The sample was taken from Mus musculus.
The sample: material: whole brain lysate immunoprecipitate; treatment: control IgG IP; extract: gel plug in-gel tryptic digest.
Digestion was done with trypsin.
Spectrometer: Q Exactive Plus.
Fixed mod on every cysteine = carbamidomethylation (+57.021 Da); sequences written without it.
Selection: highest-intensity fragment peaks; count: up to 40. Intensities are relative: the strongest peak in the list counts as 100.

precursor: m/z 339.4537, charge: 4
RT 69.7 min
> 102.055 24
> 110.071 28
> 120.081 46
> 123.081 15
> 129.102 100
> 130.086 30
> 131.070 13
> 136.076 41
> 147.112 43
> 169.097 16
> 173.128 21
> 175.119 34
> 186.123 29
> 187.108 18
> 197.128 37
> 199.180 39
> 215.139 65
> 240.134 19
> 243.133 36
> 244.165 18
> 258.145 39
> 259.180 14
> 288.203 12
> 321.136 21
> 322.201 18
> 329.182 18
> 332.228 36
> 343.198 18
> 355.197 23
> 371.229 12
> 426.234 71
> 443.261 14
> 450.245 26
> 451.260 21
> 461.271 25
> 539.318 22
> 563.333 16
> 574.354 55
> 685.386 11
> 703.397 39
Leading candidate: KEPALLELEGKK (99%)
Modified residues: none; Error: -0.8 ppm; Explained intensity: 49%; Species: Mus musculus
Marked peaks:
102.055 imm(E)
129.102 y1-H2O+
130.086 y1-NH3+
147.112 y1+
169.097 b3-H2O++
240.134 b2-H2O+
258.145 b2+
332.228 y3+
343.198 y6-H2O++
355.197 b3+
426.234 b4+
443.261 y4-H2O+
461.271 y4+
539.318 b5+
574.354 y5+
685.386 y6-H2O+
703.397 y6+